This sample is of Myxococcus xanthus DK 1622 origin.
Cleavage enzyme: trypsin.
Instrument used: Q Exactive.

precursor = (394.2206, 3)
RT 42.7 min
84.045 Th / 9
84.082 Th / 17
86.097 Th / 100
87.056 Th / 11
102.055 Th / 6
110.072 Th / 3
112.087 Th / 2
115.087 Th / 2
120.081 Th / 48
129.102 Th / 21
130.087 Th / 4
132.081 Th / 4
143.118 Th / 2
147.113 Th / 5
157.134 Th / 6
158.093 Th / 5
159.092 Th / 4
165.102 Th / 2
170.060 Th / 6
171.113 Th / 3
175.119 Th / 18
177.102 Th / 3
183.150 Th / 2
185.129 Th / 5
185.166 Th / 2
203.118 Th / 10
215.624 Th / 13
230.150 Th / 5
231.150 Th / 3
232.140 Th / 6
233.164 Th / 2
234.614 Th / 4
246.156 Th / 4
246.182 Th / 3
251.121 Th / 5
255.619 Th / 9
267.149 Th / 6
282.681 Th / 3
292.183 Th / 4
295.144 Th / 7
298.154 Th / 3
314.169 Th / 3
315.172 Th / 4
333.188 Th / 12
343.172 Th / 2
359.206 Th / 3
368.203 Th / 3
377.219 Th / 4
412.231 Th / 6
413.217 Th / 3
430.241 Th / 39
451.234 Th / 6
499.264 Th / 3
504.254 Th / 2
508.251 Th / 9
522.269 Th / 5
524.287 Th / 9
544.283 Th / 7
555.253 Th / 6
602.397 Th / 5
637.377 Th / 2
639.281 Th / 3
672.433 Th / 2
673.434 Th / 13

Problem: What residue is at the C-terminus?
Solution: The residue is arginine (R).

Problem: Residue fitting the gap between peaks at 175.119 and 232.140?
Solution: It works out to 57.021, which fits glycine (G) (residue mass 57.021).

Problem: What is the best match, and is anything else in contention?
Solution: TKFFINPTGR
Reliability: confident
Other candidates: none

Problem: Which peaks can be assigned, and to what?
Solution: 175.12 [y1], 232.14 [y2], 333.19 [y3], 430.24 [y4], 215.62 [y4++], 544.28 [y5], 230.15 [b2], 377.22 [b3], 524.29 [b4], 637.38 [b5], 158.09 [y1-NH3], 412.23 [y4-H2O], 413.22 [y4-NH3], 359.21 [b3-H2O], 267.15 [int. FF-CO], 295.14 [int. FF], 522.27 [int. FFIN], 84.08 [Imm-K-NH3], 86.10 [Imm-L/I], 87.06 [Imm-N], 112.09 [Imm-R-NH3], 120.08 [Imm-F]

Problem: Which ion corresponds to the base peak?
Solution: The ion Imm-L/I accounts for m/z 86.097: the immonium ion of leucine or isoleucine.